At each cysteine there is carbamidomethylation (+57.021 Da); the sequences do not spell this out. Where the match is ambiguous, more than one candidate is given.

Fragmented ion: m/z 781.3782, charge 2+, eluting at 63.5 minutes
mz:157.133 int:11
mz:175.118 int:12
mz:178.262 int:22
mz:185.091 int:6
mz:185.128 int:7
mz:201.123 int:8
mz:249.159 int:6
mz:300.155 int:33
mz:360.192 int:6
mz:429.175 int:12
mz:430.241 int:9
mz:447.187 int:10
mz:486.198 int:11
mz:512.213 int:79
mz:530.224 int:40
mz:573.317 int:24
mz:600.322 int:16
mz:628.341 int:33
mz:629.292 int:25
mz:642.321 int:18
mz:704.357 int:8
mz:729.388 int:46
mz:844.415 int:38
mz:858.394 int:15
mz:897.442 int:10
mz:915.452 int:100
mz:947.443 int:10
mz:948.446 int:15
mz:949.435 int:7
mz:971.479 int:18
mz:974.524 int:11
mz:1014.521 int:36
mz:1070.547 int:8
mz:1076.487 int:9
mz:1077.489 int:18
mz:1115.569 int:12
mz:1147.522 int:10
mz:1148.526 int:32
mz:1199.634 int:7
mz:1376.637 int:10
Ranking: {"[Gln->pyro-Glu]-QSFTTVADTPENLR": "99%"}
Mass error: -0.1 ppm | Share of listed intensity explained: 47% | Backbone bonds with an ion: 7 of 13 | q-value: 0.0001 | Order taken from the database: Q1-T4, P10-L13
Peak assignments: 175.12 -> y1+ | 201.12 -> internal-TV | 429.18 -> b4-H2O+ | 447.19 -> b4+ | 530.22 -> b5-H2O+ | 628.34 -> y5+ | 629.29 -> b6-H2O+ | 729.39 -> y6+ | 844.42 -> y7+ | 897.44 -> y8-H2O+ | 915.45 -> y8+ | 1014.52 -> y9+ | 1115.57 -> y10+
Probable co-eluting peptide: LYTLVLTDPDAPSR (2+, m/z 780.92): 430.24 -> y4+ | 642.32 -> y6+ | 858.39 -> y8+ | 971.48 -> y9+ | 1070.55 -> y10+

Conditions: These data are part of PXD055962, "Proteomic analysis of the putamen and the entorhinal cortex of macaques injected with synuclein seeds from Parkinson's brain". Sample conditions: organism: Papio (baboon). The protein sample was treated with trypsin for digestion. Precursors were fragmented using HCD; instrument: Orbitrap Fusion Lumos.